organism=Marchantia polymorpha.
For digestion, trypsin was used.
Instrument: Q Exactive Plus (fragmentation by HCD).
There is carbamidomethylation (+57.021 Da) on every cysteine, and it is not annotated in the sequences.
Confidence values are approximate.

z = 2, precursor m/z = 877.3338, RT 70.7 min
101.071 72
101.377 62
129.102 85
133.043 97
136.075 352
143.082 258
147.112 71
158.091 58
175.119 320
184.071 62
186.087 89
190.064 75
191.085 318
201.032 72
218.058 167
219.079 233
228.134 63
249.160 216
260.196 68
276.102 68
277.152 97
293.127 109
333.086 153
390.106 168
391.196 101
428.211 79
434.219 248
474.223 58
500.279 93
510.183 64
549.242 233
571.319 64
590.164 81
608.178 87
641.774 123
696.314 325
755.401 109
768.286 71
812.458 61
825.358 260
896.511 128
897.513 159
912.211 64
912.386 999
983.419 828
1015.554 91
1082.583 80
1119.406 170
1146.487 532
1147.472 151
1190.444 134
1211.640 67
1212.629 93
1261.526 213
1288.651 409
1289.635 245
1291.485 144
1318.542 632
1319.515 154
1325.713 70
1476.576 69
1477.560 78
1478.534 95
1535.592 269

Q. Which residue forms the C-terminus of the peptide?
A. Residue: arginine (R).

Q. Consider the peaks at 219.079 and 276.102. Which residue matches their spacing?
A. The separation is 57.023, consistent with glycine (G) at residue mass 57.021.

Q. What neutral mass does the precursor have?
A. 1752.653 Da; that is (m/z − 1.00728) times 2.

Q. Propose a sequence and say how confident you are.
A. SMGCGDYASEFDCVR
Confidence: 99%

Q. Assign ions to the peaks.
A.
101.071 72 ?
101.377 62 ?
129.102 85 ?
133.043 97 immonium C(cam)
136.075 352 immonium Y
143.082 258 ?
147.112 71 ?
158.091 58 y1-NH3
175.119 320 y1
184.071 62 ?
186.087 89 ?
190.064 75 GC-CO internal
191.085 318 a2
201.032 72 ?
218.058 167 GC internal
219.079 233 b2
228.134 63 ?
249.160 216 ?
260.196 68 ?
276.102 68 b3
277.152 97 ?
293.127 109 ?
333.086 153 CGD internal
390.106 168 GCGD internal
391.196 101 ?
428.211 79 ?
434.219 248 y3
474.223 58 ?
500.279 93 ?
510.183 64 ?
549.242 233 y4
571.319 64 ?
590.164 81 b6-H2O
608.178 87 b6
641.774 123 ?
696.314 325 y5
755.401 109 ?
768.286 71 y13++
812.458 61 ?
825.358 260 y6
896.511 128 ?
897.513 159 ?
912.211 64 ?
912.386 999 y7
983.419 828 y8
1015.554 91 ?
1082.583 80 ?
1119.406 170 ?
1146.487 532 y9
1147.472 151 ?
1190.444 134 ?
1211.640 67 ?
1212.629 93 ?
1261.526 213 y10
1288.651 409 ?
1289.635 245 ?
1291.485 144 ?
1318.542 632 y11
1319.515 154 ?
1325.713 70 ?
1476.576 69 ?
1477.560 78 ?
1478.534 95 ?
1535.592 269 y13